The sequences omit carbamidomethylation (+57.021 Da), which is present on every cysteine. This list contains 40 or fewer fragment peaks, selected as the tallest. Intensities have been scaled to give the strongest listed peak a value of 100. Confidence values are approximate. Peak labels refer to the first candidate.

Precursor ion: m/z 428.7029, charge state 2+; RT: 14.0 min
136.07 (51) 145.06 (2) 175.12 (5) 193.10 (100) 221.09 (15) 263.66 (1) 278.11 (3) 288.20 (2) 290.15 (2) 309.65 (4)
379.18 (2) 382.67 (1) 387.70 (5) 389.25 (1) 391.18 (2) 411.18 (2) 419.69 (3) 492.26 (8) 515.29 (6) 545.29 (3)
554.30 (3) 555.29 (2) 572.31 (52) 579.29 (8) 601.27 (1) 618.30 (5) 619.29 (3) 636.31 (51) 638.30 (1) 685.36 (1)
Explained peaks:
175.12  y1
288.20  y2
492.26  y4
579.29  y5
290.15  y5 2+
636.31  y6
221.09  b2
278.11  b3
515.29  y5-CH4SO
572.31  y6-CH4SO
618.30  y6-H2O
309.65  y6-H2O 2+
391.18  y7-H2O 2+
193.10  a2
419.69  parent-H2O 2+
145.06  internal GS
136.07  immonium Y
Peptide call: GYGSGM[Oxidation]LR
Est. probability: 99%
Other candidates: nothing close
Molecular formula: C35H57N11O12S
Theoretical neutral mass: 855.3909 Da
Precursor error: +0.4 ppm
Intensity explained: 92%
Backbone bonds with an ion: 5 of 7

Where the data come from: For digestion, trypsin was used. Tandem mass spectra were obtained on Orbitrap Exploris 480 by means of HCD fragmentation.